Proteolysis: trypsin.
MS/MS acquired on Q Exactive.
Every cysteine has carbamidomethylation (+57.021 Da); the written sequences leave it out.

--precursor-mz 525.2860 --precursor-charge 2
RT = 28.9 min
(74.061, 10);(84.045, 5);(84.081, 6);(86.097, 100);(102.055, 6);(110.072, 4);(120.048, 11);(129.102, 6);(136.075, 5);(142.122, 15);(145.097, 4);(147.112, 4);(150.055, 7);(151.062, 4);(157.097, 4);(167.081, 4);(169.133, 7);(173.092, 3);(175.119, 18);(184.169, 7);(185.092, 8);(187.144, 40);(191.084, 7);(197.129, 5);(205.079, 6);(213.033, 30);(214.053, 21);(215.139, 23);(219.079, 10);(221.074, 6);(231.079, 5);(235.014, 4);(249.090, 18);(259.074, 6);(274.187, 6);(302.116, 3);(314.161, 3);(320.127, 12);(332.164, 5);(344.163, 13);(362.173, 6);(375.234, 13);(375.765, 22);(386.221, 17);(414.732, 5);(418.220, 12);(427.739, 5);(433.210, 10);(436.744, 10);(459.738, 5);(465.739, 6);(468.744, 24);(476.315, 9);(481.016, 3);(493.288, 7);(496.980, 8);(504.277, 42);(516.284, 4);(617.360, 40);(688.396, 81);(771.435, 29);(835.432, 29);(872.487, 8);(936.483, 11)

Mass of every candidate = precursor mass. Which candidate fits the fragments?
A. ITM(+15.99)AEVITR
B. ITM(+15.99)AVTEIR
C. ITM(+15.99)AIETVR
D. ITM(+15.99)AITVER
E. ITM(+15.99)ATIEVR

(C)

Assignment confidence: near certain
Fragment ions:
- y1, 175.119
- y2, 274.187
- y3, 375.234
- y4, 504.277
- y5, 617.360
- y6, 688.396
- y7, 835.432
- y7^2, 418.220
- y8, 936.483
- y8^2, 468.744
- b2, 215.139
- b3, 362.173
- b4, 433.210
- y7-CH4SO, 771.435
- y7-CH4SO^2, 386.221
- y8-CH4SO, 872.487
- y8-CH4SO^2, 436.744
- y8-H2O^2, 459.738
- b2-H2O, 197.129
- b3-H2O, 344.163
- a2, 187.144
- prec-CH4SO^2, 493.288
- prec-H2O^2, 516.284
- int. M(+15.99)A-CO, 191.084
- int. M(+15.99)A, 219.079
- int. TM(+15.99)-H2O, 231.079
- int. TM(+15.99), 249.090
- int. TM(+15.99)A-H2O, 302.116
- int. TM(+15.99)A, 320.127
- int. M(+15.99)AI, 332.164
- imm. T, 74.061
- imm. E-H2O, 84.045
- imm. L/I, 86.097
- imm. E, 102.055